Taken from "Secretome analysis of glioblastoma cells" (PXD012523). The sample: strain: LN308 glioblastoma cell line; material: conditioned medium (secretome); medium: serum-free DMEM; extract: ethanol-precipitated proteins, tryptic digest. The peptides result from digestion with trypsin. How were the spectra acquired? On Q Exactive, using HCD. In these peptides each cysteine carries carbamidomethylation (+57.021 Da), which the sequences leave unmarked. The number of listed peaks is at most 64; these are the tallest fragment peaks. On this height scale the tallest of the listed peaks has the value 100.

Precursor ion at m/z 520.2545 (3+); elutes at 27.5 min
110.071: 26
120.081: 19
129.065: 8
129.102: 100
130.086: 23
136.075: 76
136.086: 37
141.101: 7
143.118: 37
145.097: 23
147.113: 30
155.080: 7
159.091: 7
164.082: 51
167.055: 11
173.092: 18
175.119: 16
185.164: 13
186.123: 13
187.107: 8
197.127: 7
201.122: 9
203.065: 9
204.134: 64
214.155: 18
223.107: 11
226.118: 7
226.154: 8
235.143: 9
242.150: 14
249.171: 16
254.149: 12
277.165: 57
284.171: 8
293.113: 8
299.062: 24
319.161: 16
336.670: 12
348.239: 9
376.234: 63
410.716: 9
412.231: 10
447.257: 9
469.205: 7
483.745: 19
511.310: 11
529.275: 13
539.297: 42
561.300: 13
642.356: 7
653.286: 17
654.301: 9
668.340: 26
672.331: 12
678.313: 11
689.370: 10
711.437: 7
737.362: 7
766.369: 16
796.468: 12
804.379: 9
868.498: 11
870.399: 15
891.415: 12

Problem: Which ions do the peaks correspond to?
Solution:
129.102 y1-H2O
136.075 Y immonium
204.134 y2
376.234 b3
277.165 b2
164.082 b1
539.297 b4
136.086 a1
147.113 y1
110.071 H immonium
668.340 b5
130.086 y1-NH3
319.161 y3
249.171 a2
870.399 b7
561.300 y5
186.123 y2-H2O
336.670 y6-NH3²⁺
891.415 y8
672.331 y6-NH3
678.313 b11²⁺
804.379 y7
348.239 a3
447.257 y4
203.065 internal-SD
187.107 y2-NH3
293.113 internal-YE
737.362 b6-H2O

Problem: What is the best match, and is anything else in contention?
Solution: {"[Delta:H(2)C(2)]-HLVYESDQNKDGK": "strong, 85%"}